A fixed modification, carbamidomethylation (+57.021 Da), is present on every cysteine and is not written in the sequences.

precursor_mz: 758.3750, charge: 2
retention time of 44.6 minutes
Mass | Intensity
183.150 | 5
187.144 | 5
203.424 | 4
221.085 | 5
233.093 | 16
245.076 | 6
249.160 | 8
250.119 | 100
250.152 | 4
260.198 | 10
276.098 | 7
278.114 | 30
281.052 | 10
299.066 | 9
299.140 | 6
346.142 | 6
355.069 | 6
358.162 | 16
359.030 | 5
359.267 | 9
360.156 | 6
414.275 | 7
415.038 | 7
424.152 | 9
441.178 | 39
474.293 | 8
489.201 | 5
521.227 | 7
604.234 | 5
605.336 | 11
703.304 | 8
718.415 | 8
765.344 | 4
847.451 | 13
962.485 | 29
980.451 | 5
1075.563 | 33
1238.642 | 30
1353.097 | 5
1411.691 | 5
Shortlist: {"NYYLDEIMDVLK": 0.99}
Mods: none
Molecular formula: C69H106N14O22S
Neutral mass: 1514.735 Da
Order not fixed by the main ion series: N1-Y2, L11-K12
Peak labels: 260.198 = y2, 359.267 = y3, 474.293 = y4, 605.336 = y5, 718.415 = y6, 847.451 = y7, 962.485 = y8, 1075.563 = y9, 1238.642 = y10, 278.114 = b2, 441.178 = b3, 424.152 = b3-NH3, 250.119 = a2, 245.076 = internal-DE, 346.142 = internal-MDV, 358.162 = internal-LDE, 360.156 = internal-IMD, 489.201 = internal-DEIM, 521.227 = internal-YLDE

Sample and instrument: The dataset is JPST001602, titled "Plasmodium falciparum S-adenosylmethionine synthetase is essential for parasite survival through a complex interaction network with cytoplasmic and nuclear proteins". Recorded for this sample: organism: Plasmodium falciparum; strain: NF54; extract: streptavidin pull-down of biotinylated proteins; method: nanoLC-MS/MS Orbitrap Exploris 480 DDA positive mode. enzyme=trypsin. Acquired with HCD fragmentation.